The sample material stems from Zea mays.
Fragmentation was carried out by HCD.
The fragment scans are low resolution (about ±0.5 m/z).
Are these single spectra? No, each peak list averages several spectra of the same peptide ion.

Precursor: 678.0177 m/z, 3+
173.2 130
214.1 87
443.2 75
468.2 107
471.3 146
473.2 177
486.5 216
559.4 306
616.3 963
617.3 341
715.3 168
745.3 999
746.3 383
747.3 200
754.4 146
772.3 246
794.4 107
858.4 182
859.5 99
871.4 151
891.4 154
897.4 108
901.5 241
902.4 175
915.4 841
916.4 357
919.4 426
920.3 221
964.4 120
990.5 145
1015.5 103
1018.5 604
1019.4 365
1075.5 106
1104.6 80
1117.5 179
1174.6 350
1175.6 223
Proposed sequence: FGTELHSFVVGLEGSPDLK
Confidence: strong, 90%
Other candidates: none
Mods: none; Elemental formula: C93H142N22O29; Theoretical neutral mass: 2031.0313 Da; Share of listed intensity explained: 79%; Cleavages seen: 7 of 18
Peak identities:
b10^2+ or y5 559.4
y6 616.3
y6 isotope 617.3
y7 745.3
y7 isotope 746.3
b7-H2O 754.4
b7 772.3
y8 858.4
y8 isotope 859.5
a8 891.4
y9-H2O 897.4
b8-H2O 901.5
b8-H2O isotope 902.4
y9 915.4
y9 isotope 916.4
b8 919.4
b8 isotope 920.3
b9 1018.5
b9 isotope 1019.4
b10 1117.5
b11 1174.6
b11 isotope 1175.6